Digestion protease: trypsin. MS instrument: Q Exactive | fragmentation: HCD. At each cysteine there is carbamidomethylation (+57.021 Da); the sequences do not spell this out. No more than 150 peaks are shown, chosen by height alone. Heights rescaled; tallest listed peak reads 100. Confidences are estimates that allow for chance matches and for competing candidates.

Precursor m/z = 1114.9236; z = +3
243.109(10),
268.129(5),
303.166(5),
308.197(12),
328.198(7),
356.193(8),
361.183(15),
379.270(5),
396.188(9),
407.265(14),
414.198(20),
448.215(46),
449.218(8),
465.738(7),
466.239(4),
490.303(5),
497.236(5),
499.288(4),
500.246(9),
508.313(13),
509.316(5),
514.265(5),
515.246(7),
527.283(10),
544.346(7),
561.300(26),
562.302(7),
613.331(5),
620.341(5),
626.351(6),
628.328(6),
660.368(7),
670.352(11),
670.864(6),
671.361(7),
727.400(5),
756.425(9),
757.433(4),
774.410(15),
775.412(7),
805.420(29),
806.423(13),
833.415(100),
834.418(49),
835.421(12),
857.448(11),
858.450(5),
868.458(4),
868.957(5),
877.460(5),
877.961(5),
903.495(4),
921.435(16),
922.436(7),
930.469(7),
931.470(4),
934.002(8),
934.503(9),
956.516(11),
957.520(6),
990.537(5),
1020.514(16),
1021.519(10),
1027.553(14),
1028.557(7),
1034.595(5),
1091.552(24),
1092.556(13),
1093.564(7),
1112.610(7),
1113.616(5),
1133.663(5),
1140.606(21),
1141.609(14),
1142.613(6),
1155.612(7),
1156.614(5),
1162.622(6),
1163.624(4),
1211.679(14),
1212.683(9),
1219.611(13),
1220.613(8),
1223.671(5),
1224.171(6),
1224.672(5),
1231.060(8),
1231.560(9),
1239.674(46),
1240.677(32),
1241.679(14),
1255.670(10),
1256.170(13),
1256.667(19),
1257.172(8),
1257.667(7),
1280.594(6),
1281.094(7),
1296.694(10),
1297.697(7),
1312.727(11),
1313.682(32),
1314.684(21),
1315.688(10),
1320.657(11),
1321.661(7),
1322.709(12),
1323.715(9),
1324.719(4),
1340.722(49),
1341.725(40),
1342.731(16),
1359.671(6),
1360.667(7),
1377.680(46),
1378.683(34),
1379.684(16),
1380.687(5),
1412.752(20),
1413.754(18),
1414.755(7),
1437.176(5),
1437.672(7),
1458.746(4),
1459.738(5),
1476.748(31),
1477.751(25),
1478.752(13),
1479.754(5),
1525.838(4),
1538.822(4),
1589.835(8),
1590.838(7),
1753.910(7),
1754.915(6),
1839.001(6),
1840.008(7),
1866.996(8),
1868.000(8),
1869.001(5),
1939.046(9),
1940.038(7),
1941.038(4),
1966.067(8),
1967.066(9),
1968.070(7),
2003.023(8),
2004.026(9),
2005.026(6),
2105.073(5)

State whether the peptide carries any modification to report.
Yes, the peptide bears oxidation on M24.

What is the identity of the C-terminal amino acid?
R, arginine.

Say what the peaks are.
361.183 y_3 +GER, 448.215 y_4 +S, 561.300 y_5 +I, 660.368 y_6 +V, 774.410 y_7 +N, 1020.514 y_9 +VM[Oxidation], 1091.552 y_10 +A, 1219.611 y_11 +Q, 1320.657 y_12 +T, 1377.680 y_13 +G, 1476.748 y_14 +V, 1589.835 y_15 +I, 2003.023 y_19, 1255.670 y_24^2, 500.246 b_4, 613.331 b_5 +L, 670.352 b_6 +G, 833.415 b_7 +Y, 930.469 b_8 +P, 465.738 b_8^2, 514.265 b_9^2 +P, 1140.606 b_10 +L, 1239.674 b_11 +V, 620.341 b_11^2, 1340.722 b_12 +T, 670.864 b_12^2, 1538.822 b_14 +PT, 1753.910 b_16 +SQ, 877.460 b_16^2, 1866.996 b_17 +I, 934.002 b_17^2, 1966.067 b_18 +V, 857.448 y_8-CH4SO, 956.516 y_9-CH4SO, 1027.553 y_10-CH4SO, 1155.612 y_11-CH4SO, 1256.667 y_12-CH4SO, 1313.682 y_13-CH4SO, 1359.671 y_13-H2O, 1412.752 y_14-CH4SO, 1458.746 y_14-H2O, 1525.838 y_15-CH4SO, 1223.671 y_24-CH4SO^2, 1322.709 b_12-H2O, 868.458 b_16-H2O^2, 805.420 a_7, 1112.610 a_10, 1211.679 a_11, 1312.727 a_12, 1839.001 a_17, 308.197 internal PPL, 407.265 internal PPLV, 414.198 internal PTSQ, 508.313 internal PPLVT, 527.283 internal PTSQI, 626.351 internal PTSQIV, 449.218 y_4+i, 466.239 b_8^2+i, 509.316 internal PPLVT+i, 562.302 y_5+i, 671.361 b_12^2+i, 775.412 y_7+i, 806.423 a_7+i, 834.418 b_7+i, 835.421 b_7+2i, 858.450 y_8-CH4SO+i, 868.957 b_16-H2O^2+i, 877.961 b_16^2+i, 931.470 b_8+i, 934.503 b_17^2+i, 957.520 y_9-CH4SO+i, 1021.519 y_9+i, 1028.557 y_10-CH4SO+i, 1092.556 y_10+i, 1093.564 y_10+2i, 1113.616 a_10+i, 1141.609 b_10+i, 1142.613 b_10+2i, 1156.614 y_11-CH4SO+i, 1212.683 a_11+i, 1220.613 y_11+i, 1224.171 y_24-CH4SO^2+i, 1224.672 y_24-CH4SO^2+2i, 1240.677 b_11+i, 1241.679 b_11+2i, 1256.170 y_24^2+i, 1257.667 y_12-CH4SO+i, 1314.684 y_13-CH4SO+i, 1315.688 y_13-CH4SO+2i, 1321.661 y_12+i, 1323.715 b_12-H2O+i, 1324.719 b_12-H2O+2i, 1341.725 b_12+i, 1342.731 b_12+2i, 1360.667 y_13-H2O+i, 1378.683 y_13+i, 1379.684 y_13+2i, 1380.687 y_13+3i, 1413.754 y_14-CH4SO+i, 1414.755 y_14-CH4SO+2i, 1459.738 y_14-H2O+i, 1477.751 y_14+i, 1478.752 y_14+2i, 1479.754 y_14+3i, 1590.838 y_15+i, 1754.915 b_16+i, 1840.008 a_17+i, 1868.000 b_17+i, 1869.001 b_17+2i, 1967.066 b_18+i, 1968.070 b_18+2i, 2004.026 y_19+i, 2005.026 y_19+2i

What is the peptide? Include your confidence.
1. VREDLGYPPLVTPTSQIVGTQAVM[Oxidation]NVISGER: high, 99%

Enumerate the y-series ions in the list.
y3, y4, y5, y6, y7, y9, y10, y11, y12, y13, y14, y15, y19 and y24.

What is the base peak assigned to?
m/z 833.415 represents b_7, namely the first 7 residues (VREDLGY), charge 1+.

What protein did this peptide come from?
Pyruvate carboxylase subunit B (pycB, L7VMY5, Thermoclostridium stercorarium), residues 329 to 359.